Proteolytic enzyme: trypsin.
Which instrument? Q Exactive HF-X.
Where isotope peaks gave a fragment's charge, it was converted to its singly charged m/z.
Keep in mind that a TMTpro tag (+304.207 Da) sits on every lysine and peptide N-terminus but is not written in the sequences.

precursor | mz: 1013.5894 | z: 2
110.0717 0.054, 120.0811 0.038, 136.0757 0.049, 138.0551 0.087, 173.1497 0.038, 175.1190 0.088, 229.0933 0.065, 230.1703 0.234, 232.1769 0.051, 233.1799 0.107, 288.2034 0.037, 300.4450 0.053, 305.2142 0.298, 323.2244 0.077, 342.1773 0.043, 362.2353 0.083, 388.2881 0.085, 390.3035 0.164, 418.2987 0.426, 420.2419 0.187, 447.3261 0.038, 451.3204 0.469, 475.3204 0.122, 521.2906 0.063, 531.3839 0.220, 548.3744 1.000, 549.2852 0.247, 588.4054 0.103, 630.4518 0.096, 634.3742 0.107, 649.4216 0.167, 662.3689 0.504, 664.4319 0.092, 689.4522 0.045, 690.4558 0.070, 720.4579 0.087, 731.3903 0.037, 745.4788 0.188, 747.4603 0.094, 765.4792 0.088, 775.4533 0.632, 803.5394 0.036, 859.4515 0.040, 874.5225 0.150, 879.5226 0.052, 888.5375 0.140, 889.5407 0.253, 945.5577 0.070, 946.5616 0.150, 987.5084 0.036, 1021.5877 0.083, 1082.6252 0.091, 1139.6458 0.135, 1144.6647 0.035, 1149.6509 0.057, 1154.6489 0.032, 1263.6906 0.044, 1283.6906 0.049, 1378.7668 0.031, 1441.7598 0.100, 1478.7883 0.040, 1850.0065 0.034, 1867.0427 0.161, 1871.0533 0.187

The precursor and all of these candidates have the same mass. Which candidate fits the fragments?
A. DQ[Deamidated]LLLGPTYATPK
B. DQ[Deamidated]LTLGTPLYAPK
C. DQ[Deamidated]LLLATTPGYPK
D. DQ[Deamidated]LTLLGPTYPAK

A, namely DQ[Deamidated]LLLGPTYATPK. Matched b and y ions by option: 10 for A, 6 for B, 8 for C and 4 for D.

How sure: very strong, 99%
Assigned peaks: [(451.3204, "y1+"), (548.3744, "y2+"), (649.4216, "y3+"), (720.4579, "y4+"), (420.2419, "b1+"), (549.2852, "b2+"), (662.3689, "b3+"), (775.4533, "b4+"), (888.5375, "b5+"), (945.5577, "b6+"), (521.2906, "a2+"), (634.3742, "a3+"), (747.4603, "a4+"), (136.0757, "imm. Y"), (305.2142, "whole tag")]